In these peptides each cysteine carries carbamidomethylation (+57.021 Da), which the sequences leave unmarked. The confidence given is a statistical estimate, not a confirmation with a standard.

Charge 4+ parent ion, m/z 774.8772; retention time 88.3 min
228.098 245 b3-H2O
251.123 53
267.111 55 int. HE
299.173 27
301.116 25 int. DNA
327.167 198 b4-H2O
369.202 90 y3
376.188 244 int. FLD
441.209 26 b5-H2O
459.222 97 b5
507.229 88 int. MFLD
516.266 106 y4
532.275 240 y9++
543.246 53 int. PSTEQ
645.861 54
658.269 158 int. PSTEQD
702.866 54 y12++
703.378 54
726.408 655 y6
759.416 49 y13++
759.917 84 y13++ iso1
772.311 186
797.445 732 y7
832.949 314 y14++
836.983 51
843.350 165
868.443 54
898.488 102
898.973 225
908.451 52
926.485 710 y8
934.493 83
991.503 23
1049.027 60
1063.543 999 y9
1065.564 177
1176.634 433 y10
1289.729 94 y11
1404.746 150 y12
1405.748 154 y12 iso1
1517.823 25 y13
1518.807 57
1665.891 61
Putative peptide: ASSVNPSTEQDNAMFLDILHEAPLFGHR
Assignment confidence: 0.90
Modifications: none | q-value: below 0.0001

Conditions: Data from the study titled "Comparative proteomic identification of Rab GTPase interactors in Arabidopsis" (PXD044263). The sample was prepared from Arabidopsis thaliana. Sample conditions: strain: Col-0; material: roots; treatment: naphthyl acetic acid; dose: 5 µM; time: 3 days after treatment (17 days growth); medium: 0.3x Murashige and Skoog, 1% sucrose, liquid; extract: anti-GFP co-immunoprecipitation of crosslinked microsomes. Proteolytic enzyme: trypsin. Spectra from Q Exactive.